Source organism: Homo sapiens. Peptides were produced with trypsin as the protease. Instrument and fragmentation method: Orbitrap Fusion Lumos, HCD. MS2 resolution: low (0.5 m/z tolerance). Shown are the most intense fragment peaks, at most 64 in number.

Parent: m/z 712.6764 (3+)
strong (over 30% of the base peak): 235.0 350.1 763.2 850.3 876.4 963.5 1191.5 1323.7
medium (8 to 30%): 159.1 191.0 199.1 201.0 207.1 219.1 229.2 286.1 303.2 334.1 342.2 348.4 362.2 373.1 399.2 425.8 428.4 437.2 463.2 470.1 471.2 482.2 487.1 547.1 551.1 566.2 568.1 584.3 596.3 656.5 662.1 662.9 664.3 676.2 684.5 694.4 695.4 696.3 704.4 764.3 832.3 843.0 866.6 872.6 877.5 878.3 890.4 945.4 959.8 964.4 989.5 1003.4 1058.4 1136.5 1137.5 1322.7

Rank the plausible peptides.
MSYADFVWFLISEEDKR [very high, 99%]

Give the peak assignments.
159.1 imm(W), 191.0 a2, 219.1 b2, 286.1 y2-NH3, 303.2 y2, 547.1 y4, 662.1 y10++, 676.2 y5, 763.2 y6, 764.3 y6 M+1, 876.4 y7, 877.5 y7 M+1, 959.8 y15++, 989.5 y8, 1003.4 y16++, 1136.5 y9, 1322.7 y10

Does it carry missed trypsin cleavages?
n = 1; after K16.

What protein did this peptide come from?
Serine/threonine-protein phosphatase 2A regulatory subunit B'' subunit alpha (PPP2R3A, Q06190), residues 956 to 972.

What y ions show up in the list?
y2, y4, y5, y6, y7, y8, y9, y10, y15 and y16.

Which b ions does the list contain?
b2.